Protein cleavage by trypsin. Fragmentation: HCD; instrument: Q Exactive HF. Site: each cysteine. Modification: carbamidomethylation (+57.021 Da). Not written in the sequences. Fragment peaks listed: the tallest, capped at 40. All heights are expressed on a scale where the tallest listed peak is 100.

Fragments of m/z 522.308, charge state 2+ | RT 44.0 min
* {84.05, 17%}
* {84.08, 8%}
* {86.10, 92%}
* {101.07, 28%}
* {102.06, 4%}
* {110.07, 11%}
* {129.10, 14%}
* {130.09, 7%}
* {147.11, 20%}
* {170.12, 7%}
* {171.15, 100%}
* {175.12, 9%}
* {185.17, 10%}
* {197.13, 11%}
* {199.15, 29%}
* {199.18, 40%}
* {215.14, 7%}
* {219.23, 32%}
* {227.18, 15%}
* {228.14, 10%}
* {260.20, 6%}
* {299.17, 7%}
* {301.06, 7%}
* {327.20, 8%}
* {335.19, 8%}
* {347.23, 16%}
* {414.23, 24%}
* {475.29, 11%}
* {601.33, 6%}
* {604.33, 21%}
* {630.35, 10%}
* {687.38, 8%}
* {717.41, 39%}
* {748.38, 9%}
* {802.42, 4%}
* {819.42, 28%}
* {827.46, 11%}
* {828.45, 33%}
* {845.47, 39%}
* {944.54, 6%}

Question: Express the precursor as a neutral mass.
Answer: The value is 1042.601 Da, the product of (m/z − 1.00728) and 2.

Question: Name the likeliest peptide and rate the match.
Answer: VVQLEQSLK
Estimated confidence: 99%

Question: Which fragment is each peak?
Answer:
mz,ion
147.11,y_1
260.20,y_2
347.23,y_3
475.29,y_4
604.33,y_5
717.41,y_6
845.47,y_7
944.54,y_8
199.15,b_2
327.20,b_3
129.10,y_1-H2O
130.09,y_1-NH3
827.46,y_7-H2O
828.45,y_7-NH3
414.23,y_7-H2O²⁺
171.15,a_2
228.14,internal VQ
84.05,imm(E-H2O)
84.08,imm(K-NH3)
86.10,imm(L/I)
101.07,imm(Q)
102.06,imm(E)

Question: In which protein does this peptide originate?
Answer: FI14705p (CG5376-RA, F3YDD3), residues 103 to 111 (shared; other genes: 1).